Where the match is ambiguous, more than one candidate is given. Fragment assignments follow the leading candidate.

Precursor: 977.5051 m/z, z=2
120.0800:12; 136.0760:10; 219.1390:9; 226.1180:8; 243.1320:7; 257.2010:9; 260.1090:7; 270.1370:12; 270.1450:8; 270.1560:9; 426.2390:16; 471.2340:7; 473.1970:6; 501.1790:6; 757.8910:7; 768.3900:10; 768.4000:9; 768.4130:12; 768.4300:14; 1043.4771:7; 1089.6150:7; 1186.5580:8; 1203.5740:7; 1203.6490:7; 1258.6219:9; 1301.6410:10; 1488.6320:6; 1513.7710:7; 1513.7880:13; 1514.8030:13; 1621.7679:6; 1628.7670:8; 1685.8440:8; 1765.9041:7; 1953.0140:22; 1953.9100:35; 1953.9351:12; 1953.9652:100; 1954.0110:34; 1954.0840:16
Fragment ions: 120.0800 = F immonium; 270.1450 = y3; 426.2390 = y4; 471.2340 = b8-NH3 2+; 768.4000 = y7; 1186.5580 = b10; 1258.6219 = y11; 1513.7710 = y13; 1628.7670 = y14; 1953.9652 = prec
Peptide matches:
1. LPDDVRDFIDNLDRPPG, probability 0.90
Modifications: none; Precursor mass error: +18.6 ppm; Share of listed intensity explained: 35%; Backbone bonds with an ion: 6 of 16; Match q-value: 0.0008; From protein: Rab-like protein 6 (RABL6, Q3YEC7); Residues: 187-203; Observed mass: 1952.996 Da; Residues the ladder does not order: L1-D3, V5-R6, D7-D10, N11-D13, P15-G17

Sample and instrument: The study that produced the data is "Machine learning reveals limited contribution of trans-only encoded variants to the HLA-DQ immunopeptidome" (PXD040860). The sample is from Homo sapiens. Sample details: run type: fraction series; strain: IHW09063; material: HLA-homozygous B lymphoblastoid cells; medium: RPMI with 15% fetal bovine serum and sodium pyruvate; extract: HLA-DQ-bound peptides (SPVL3 antibody affinity eluate); fraction: RP-HPLC fraction 25. These are peptides measured without any protease digest. MS/MS acquired on TripleTOF 5600.